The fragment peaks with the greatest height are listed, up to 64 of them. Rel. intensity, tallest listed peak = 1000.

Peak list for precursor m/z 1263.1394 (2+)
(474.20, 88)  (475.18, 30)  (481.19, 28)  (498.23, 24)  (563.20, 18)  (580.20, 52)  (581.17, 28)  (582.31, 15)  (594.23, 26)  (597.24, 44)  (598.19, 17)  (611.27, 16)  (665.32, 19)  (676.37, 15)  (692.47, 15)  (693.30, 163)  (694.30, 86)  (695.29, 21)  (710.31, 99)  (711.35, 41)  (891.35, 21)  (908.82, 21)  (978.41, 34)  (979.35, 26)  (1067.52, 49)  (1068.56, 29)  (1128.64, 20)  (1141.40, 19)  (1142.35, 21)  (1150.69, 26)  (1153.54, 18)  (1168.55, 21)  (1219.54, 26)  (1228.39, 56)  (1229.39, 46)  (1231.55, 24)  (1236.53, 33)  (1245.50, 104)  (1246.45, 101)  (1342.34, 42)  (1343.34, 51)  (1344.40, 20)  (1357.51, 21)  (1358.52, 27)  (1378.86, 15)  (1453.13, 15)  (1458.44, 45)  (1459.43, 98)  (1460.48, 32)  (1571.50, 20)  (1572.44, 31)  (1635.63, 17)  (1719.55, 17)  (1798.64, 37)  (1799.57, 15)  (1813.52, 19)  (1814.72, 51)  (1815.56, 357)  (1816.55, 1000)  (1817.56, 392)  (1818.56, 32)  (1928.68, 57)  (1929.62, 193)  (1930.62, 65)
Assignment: GNVQVVIPFLTESYSSSQDPPEK(+4.03)
Est. probability: 98%
Other contenders: -
Intensity explained: 36% | Cleavages seen: 11 of 22 | From protein: Ubiquitin-like modifier-activating enzyme 1 (UBA1, P22314) | Location: 605-627 | Species: Homo sapiens | Precursor neutral mass: 2524.264 Da
Fragment matches: 474.20 = y4, 475.18 = y4 isotope, 481.19 = b5-NH3, 498.23 = b5, 580.20 = b6-NH3, 597.24 = b6, 598.19 = b6 isotope, 693.30 = b7-NH3, 694.30 = b7-NH3 isotope, 710.31 = b7, 711.35 = b7 isotope, 891.35 = y8, 978.41 = y9, 979.35 = y9 isotope, 1067.52 = b10, 1068.56 = b10 isotope, 1141.40 = y10, 1150.69 = b11-H2O, 1168.55 = b11, 1228.39 = y11, 1229.39 = y11 isotope, 1357.51 = y12, 1458.44 = y13, 1571.50 = y14, 1798.64 = y16-NH3, 1799.57 = y16-NH3 isotope, 1815.56 = y16

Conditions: The sample derives from Homo sapiens. Experimental condition: strain: 293T; material: cell lysate; extract: streptavidin affinity purification. Protease: trypsin. Acquisition was done on LTQ Orbitrap Velos. Fragments were measured at unit resolution, so match them within 0.5 m/z.